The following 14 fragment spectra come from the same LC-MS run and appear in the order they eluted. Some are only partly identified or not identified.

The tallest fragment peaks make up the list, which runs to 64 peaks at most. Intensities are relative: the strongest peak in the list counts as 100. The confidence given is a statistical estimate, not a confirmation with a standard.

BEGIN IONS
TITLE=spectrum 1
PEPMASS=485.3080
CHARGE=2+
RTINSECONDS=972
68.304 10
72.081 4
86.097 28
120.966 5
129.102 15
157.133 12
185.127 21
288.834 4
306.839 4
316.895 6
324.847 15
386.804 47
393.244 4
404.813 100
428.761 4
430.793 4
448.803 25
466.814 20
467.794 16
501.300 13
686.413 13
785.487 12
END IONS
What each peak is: y5 at 501.300; y7 at 686.413; y8 at 785.487; y8 2+ at 393.244; y9 2+ at 428.761; b2 at 185.127; y1-H2O at 129.102; a2 at 157.133; V immonium at 72.081; L/I immonium at 86.097
Candidates:
1) IAVGKPGISK, 0.90

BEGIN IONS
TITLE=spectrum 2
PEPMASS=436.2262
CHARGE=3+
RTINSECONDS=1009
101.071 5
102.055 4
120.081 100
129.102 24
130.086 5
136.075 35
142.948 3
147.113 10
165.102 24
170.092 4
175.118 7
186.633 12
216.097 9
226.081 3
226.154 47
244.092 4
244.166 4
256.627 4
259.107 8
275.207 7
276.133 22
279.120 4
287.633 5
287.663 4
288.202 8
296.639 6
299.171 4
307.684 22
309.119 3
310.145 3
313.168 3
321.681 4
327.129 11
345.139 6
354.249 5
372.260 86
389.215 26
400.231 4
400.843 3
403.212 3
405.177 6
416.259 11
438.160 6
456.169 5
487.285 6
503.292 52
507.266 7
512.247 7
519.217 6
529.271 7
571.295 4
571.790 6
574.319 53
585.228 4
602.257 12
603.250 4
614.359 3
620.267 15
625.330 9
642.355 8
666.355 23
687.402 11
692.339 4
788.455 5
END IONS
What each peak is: y1 at 147.113; y2 at 275.207; y3 at 372.260; y3 2+ at 186.633; y4 at 487.285; y5 at 574.319; y5 2+ at 287.663; y6 at 687.402; y7 at 788.455; b2 at 276.133; b3 at 405.177; b4 at 519.217; b5 at 620.267; y1-H2O at 129.102; y1-NH3 at 130.086; y3-H2O at 354.249; y9-H2O 2+ at 507.266; y10-H2O 2+ at 571.295; y10-NH3 2+ at 571.790; b2-NH3 at 259.107; b5-H2O at 602.257; internal NT at 216.097; internal EN-H2O at 226.081; internal PK at 226.154; internal EN at 244.092; internal ENT-H2O at 327.129; internal ENT at 345.139; Q immonium at 101.071; E immonium at 102.055; F immonium at 120.081
Candidates:
1) FQENTLSDPKK, 0.99

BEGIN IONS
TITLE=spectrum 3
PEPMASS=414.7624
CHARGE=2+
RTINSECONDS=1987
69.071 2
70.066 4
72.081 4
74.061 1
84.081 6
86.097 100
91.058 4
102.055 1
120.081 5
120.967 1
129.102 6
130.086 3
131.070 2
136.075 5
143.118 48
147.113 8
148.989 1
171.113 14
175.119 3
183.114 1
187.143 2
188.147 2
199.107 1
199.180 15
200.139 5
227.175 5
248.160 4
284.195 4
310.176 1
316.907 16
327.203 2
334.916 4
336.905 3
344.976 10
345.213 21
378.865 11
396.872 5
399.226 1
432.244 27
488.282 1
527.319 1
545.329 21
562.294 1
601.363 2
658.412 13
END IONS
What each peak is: y1 at 147.113; y2 at 248.160; y3 at 345.213; y4 at 432.244; y5 at 545.329; y6 at 658.412; b2 at 171.113; b3 at 284.195; y1-H2O at 129.102; y1-NH3 at 130.086; y3-H2O at 327.203; y5-H2O at 527.319; a2 at 143.118; internal PT at 199.107; internal LI-CO at 199.180; internal LI at 227.175; P immonium at 70.066; T immonium at 74.061; K-NH3 immonium at 84.081; L/I immonium at 86.097
Candidates:
1) GLIISPTK, 0.99

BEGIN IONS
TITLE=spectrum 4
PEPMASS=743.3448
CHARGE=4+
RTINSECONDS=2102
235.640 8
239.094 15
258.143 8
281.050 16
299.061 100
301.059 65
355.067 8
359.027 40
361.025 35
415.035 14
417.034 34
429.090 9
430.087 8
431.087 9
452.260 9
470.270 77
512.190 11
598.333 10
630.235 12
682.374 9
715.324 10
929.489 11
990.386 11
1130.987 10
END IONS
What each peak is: y4 at 470.270; y4 2+ at 235.640; y5 at 598.333; y12 2+ at 682.374; b2 at 258.143; b8 at 990.386; y4-H2O at 452.260
Candidates:
1) EKETEEEDVEMEEPKPSENLQPTPR, 0.60

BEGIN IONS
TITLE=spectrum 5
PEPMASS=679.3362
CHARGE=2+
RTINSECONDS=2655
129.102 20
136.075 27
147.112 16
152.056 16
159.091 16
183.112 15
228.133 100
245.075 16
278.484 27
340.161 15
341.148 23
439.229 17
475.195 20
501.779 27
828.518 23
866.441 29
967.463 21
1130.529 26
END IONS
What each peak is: y1 at 147.112; y8 at 967.463; y9 at 1130.529; b2 at 228.133; y1-H2O at 129.102; internal DE at 245.075; Y immonium at 136.075
Candidates:
1) INYTIDESFQK, 0.90

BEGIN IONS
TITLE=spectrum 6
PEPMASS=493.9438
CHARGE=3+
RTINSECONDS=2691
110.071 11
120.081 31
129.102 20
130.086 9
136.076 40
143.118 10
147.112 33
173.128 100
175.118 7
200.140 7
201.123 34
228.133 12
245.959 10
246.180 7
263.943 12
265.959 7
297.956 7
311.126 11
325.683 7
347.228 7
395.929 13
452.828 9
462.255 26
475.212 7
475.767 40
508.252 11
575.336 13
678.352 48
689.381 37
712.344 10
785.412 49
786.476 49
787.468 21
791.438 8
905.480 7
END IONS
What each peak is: y1 at 147.112; y3 at 347.228; y4 at 462.255; y5 at 575.336; y6 at 689.381; b4 at 508.252; b6 at 678.352; b7 at 791.438; b8 at 905.480; y1-H2O at 129.102; y1-NH3 at 130.086; H immonium at 110.071
Candidates:
1) IQHELGINIDSLK, 0.99

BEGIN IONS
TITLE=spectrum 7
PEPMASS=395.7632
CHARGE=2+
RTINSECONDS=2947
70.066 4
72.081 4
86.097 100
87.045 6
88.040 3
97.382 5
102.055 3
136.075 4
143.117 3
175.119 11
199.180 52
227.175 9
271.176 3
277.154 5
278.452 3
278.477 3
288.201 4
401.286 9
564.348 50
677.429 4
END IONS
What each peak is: y5 at 564.348; y6 at 677.429; b2 at 227.175; y3-H2O at 271.176; a2 at 199.180; L/I immonium at 86.097
Candidates:
1) LLKFAAK, 0.65

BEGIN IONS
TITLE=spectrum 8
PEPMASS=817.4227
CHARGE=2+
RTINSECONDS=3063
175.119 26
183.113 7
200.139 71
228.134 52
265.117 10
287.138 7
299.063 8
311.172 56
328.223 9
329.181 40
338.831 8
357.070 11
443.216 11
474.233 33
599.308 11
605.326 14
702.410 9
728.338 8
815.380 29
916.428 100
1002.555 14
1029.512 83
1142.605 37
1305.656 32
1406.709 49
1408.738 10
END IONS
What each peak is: y1 at 175.119; y3 at 443.216; y5 at 599.308; y7 at 815.380; y8 at 916.428; y9 at 1029.512; y10 at 1142.605; y11 at 1305.656; y12 at 1406.709; b2 at 228.134; b3 at 329.181; b5 at 605.326; b3-H2O at 311.172; b4-H2O at 474.233; a2 at 200.139; internal TY at 265.117; internal LLT at 328.223
Candidates:
1) NITYLLTSEGVMHR, 0.99

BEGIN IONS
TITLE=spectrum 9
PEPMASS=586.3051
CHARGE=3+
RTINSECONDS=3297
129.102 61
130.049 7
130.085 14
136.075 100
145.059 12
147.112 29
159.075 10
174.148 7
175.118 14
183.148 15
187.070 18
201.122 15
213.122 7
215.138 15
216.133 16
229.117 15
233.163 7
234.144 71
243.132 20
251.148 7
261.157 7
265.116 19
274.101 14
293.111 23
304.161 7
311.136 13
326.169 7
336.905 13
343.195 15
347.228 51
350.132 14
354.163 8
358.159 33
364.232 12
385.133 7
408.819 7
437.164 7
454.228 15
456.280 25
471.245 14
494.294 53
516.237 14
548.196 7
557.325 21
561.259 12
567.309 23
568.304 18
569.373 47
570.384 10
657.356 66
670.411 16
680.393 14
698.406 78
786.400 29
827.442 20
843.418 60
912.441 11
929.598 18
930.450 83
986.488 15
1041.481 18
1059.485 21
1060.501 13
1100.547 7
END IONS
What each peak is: y1 at 147.112; y2 at 234.144; y3 at 347.228; y4 at 494.294; y5 at 657.356; y6 at 786.400; y7 at 843.418; y8 at 930.450; y9 at 1059.485; b3 at 343.195; b4 at 456.280; b6 at 698.406; b7 at 827.442; b10 at 1100.547; y1-H2O at 129.102; y1-NH3 at 130.085; y2-H2O at 216.133; y8-H2O at 912.441; y9-H2O at 1041.481; b3-NH3 at 326.169; b5-H2O at 567.309; b6-H2O at 680.393; a6 at 670.411; internal SG at 145.059; internal GE-CO at 159.075; internal GE at 187.070; internal LS at 201.122; internal LE-CO at 215.138; internal DL at 229.117; internal FL-CO at 233.163; internal LE at 243.132; internal FL at 261.157; internal EY-CO at 265.116; internal ESG at 274.101; internal EY at 293.111; internal YF at 311.136; internal GEY at 350.132; internal DLE at 358.159; internal SGEY at 437.164; internal DLEI at 471.245; Y immonium at 136.075
Candidates:
1) KVDLEIESGEYFLSK, 0.99

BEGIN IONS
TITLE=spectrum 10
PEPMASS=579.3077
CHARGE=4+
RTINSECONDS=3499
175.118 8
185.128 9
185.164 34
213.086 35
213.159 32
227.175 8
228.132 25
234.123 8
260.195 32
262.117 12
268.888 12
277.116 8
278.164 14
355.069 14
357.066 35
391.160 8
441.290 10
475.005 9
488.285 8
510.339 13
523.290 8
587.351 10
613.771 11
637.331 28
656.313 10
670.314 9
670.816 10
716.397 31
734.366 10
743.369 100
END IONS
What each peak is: y2 at 260.195; y4 at 510.339; y10 2+ at 637.331; y12 2+ at 743.369; b2 at 213.159; b5 at 587.351; b6 at 716.397; y12-H2O 2+ at 734.366; a2 at 185.164; internal PD at 213.086; internal LL at 227.175; internal LN at 228.132; internal NF-CO at 234.123; internal NF at 262.117; internal FE at 277.116; internal NFE at 391.160; internal LLNF at 488.285
Candidates:
1) VLLNFELPDYQNDKDHLIK, 0.90

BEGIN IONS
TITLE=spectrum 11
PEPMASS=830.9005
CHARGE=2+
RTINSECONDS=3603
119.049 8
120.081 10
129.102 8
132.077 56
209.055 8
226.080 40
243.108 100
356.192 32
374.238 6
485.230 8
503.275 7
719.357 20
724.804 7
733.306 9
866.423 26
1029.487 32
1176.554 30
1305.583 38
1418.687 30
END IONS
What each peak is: y3 at 374.238; y4 at 503.275; y6 at 719.357; y7 at 866.423; y9 at 1176.554; y10 at 1305.583; y11 at 1418.687; b2 at 243.108; b3 at 356.192; b4 at 485.230; b8 at 1029.487; y1-H2O at 129.102; b2-NH3 at 226.080; F immonium at 120.081
Candidates:
1) NQIEFYFSEENLK, 0.99

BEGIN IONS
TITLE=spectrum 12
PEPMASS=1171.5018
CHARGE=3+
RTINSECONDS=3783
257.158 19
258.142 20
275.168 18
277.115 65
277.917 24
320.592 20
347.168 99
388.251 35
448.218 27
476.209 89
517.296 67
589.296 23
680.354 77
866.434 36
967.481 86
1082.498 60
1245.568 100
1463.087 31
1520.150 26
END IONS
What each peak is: y2 at 275.168; y3 at 388.251; y4 at 517.296; y5 at 680.354; y6 at 866.434; y7 at 967.481; y8 at 1082.498; y9 at 1245.568; b3 at 347.168; b4 at 476.209; b5 at 589.296; y2-H2O at 257.158; y2-NH3 at 258.142; a4 at 448.218; internal FE at 277.115
Candidates:
1) AQFEIEEGENFKEDDENNEYDTWYELQK, 0.90

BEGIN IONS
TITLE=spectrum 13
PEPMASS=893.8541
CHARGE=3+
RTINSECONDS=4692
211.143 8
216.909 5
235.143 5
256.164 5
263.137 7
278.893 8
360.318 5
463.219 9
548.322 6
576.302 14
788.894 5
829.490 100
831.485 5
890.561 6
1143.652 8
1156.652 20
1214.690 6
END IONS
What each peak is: y4 at 548.322; y7 at 829.490; y10 at 1143.652; y11 at 1214.690; b2 at 263.137; b4 at 463.219; b5 at 576.302; b10 at 1156.652; a2 at 235.143; internal IP at 211.143
Candidates:
1) VYEAIPIKEIPLVASNIPAIYLPR, 0.90

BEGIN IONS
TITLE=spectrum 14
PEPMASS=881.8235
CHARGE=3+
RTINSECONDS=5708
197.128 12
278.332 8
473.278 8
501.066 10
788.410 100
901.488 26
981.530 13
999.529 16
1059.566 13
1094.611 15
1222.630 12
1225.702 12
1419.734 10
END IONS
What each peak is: y7 at 788.410; y8 at 901.488; y10 at 1059.566; y11 at 1222.630; b10 at 999.529; b12 at 1225.702; b2-H2O at 197.128; b10-H2O at 981.530; b11-H2O at 1094.611
Candidates:
1) TLGDSIGELLILPVYSALPSEIQSK, 0.90

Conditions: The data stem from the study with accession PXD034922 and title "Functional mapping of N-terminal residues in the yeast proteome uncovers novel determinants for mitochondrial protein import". Sample species: Saccharomyces cerevisiae. Sample conditions: strain: BY4741; material: cells; genotype: NAT3-protein A tagged; treatment: bait Nat3p (NatB); extract: IgG affinity purification of translating ribosomes (sel-TRAP). Protein digestion was performed with trypsin. Instrument: Q Exactive; fragmentation: HCD.